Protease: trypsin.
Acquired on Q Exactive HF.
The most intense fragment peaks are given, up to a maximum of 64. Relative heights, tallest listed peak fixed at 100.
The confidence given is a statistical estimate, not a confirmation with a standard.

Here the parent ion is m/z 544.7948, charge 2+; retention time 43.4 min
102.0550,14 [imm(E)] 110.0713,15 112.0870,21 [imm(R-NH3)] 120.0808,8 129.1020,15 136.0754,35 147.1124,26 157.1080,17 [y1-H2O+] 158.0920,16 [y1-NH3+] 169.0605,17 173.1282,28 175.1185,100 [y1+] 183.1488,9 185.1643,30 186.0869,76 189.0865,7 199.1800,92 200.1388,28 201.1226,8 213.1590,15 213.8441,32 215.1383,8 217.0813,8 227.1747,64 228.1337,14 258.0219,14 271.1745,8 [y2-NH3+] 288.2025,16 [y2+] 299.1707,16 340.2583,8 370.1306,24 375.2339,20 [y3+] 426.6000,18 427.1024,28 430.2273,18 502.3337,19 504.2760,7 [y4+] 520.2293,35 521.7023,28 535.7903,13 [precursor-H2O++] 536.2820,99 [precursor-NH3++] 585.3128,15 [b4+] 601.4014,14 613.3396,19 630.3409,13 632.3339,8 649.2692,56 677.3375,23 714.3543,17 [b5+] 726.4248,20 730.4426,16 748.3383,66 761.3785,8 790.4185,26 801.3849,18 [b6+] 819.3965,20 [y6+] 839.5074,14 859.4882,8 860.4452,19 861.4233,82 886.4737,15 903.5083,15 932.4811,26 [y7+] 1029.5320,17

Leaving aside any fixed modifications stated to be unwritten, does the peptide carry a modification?
Modifications to report: none.

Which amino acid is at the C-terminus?
The residue is arginine (R).

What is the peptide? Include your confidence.
1) RLWEESLR (prob. 99%)

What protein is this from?
Capping protein-inhibiting regulator of actin dynamics (Cracd, Q5PR69), residues 259 to 266.

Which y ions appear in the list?
y1, y2, y3, y4, y6 and y7.

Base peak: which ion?
Identity of m/z 175.1185: y1+ - the last residue (R), charge 1+.